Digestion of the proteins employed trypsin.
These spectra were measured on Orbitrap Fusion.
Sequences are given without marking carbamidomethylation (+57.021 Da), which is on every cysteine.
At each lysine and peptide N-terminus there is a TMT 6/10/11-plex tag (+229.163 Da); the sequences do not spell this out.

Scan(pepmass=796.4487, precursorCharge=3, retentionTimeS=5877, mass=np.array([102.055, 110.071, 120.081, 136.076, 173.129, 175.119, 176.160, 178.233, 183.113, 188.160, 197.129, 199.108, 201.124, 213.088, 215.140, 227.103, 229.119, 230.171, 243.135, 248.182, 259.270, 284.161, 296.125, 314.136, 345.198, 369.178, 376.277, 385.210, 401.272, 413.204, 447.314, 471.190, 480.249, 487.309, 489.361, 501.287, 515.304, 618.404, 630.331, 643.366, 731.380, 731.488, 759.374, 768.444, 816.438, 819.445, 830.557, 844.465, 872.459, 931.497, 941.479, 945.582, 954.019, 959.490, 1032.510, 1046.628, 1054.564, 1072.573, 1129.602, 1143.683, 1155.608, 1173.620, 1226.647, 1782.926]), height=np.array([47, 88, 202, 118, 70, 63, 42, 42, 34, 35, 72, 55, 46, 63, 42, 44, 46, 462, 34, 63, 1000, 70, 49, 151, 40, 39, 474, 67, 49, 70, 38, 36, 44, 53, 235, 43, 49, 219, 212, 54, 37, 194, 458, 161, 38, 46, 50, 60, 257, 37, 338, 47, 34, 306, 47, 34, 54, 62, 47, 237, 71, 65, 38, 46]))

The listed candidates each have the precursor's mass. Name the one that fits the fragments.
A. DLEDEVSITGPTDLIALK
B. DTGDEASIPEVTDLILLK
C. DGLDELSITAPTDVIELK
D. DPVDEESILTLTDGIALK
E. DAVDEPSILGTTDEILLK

Answer: C, DGLDELSITAPTDVIELK. b and y ions matched to peaks: 3 for A, 3 for B, 16 for C, 3 for D and 7 for E.

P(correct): 99%
Peak annotations: y1 at 376.277 | cleaved tag at 230.171 | b5 at 759.374 | b7-H2O at 941.479 | b7 at 959.490 | b6 at 872.459 | y8 at 1143.683 | y2 at 489.361 | y3 at 618.404 | b4 at 630.331 | y4 at 731.488 | int. PTD at 314.136 | int. IT-H2O at 197.129 | b9-H2O at 1155.608 | int. LS-CO at 173.129 | int. PTDV at 413.204 | b9 at 1173.620 | b8 at 1072.573 | a6 at 844.465 | int. PT at 199.108 | b8-H2O at 1054.564 | a3 at 487.309 | y5 at 830.557 | int. PTD-H2O at 296.125 | b3 at 515.304 | immonium E at 102.055 | y6 at 945.582 | int. LS at 201.124 | int. LD at 229.119 | int. IT at 215.140 | b1 at 345.198 | b10-H2O at 1226.647 | a5 at 731.380 | a7 at 931.497 | int. LS-H2O at 183.113 | y7 at 1046.628 | int. EL at 243.135